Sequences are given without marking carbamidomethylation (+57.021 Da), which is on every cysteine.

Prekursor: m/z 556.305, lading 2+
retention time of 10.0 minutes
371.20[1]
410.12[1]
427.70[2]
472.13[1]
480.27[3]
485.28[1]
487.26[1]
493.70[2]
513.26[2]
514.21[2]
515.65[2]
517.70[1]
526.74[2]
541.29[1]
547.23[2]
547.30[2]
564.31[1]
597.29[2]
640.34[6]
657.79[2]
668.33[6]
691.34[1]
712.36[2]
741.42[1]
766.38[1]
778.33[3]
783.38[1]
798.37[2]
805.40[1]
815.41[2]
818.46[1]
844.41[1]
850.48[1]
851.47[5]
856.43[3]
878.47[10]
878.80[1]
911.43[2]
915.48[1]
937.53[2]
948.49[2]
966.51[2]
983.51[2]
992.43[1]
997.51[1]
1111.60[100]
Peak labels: 741.42 = y7; 856.43 = y8; 371.20 = b3; 597.29 = b5; 668.33 = b6; 878.47 = b8; 948.49 = b9-NH3; 640.34 = a6; 547.30 = precursor-H2O(2+); 1111.60 = precursor
Putative IDs: {"VRDPEAPLSK": "80%", "anything else": "20%"}
Precursor neutral mass: 1110.595 Da

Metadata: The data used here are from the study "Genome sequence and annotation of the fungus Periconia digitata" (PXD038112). The sample originates from Periconia digitata. Sample details: strain: Y3 (CNCM I-4278); material: mycelium. Peptides were produced with trypsin as the protease. Spectra were acquired on timsTOF Pro.